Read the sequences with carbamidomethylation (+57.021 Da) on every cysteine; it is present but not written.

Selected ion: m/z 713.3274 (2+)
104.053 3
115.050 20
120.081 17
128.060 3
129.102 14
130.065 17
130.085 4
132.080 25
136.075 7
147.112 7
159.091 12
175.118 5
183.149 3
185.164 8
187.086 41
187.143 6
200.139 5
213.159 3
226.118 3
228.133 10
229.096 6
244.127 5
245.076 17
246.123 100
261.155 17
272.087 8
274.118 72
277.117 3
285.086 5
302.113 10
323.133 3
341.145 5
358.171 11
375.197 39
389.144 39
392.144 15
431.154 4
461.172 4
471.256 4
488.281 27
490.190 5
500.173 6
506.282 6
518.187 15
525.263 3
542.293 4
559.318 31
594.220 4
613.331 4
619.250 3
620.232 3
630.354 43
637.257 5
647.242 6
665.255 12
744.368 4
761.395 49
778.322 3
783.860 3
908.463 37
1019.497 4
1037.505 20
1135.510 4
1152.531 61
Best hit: SWDEFMAALNNK
Estimated probability: 99%
Elemental formula: C63H92N16O20S
Precursor error: +0.6 ppm
Explained intensity: 79%
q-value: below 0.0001
From protein: proline--tRNA ligase (AXG93_4448s1320, A0A176VDQ2)
Interpreted peaks: y_1 = 147.112, y_2 = 261.155, y_3 = 375.197, y_4 = 488.281, y_5 = 559.318, y_6 = 630.354, y_7 = 761.395, y_8 = 908.463, y_9 = 1037.505, y_10 = 1152.531, b_2 = 274.118, b_3 = 389.144, b_4 = 518.187, b_5 = 665.255, y_1-H2O = 129.102, y_1-NH3 = 130.085, y_2-NH3 = 244.127, y_3-NH3 = 358.171, y_4-NH3 = 471.256, y_5-NH3 = 542.293, y_6-NH3 = 613.331, y_7-NH3 = 744.368, y_9-H2O = 1019.497, y_10-NH3 = 1135.510, b_4-H2O = 500.173, b_5-H2O = 647.242, a_2 = 246.123, a_4 = 490.190, a_5 = 637.257, int. LN-CO = 200.139, int. LN = 228.133, int. DE = 245.076, int. EF = 277.117, int. WD = 302.113, int. DEF = 392.144, int. WDE = 431.154, imm M = 104.053, imm F = 120.081, imm W = 159.091

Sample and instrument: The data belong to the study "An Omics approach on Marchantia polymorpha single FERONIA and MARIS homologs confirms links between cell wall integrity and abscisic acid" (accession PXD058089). In terms of species, the sample is from Marchantia polymorpha. Experimental condition: run type: fraction series; material: thallus with rhizoids; pooled conditions: Tak-1, Tak-2, Mpfer-1, Mpmri-1; extract: strong cation exchange fractionation; fraction: SCX fraction 8. Protein cleavage by trypsin. These are HCD spectra acquired on Q Exactive Plus.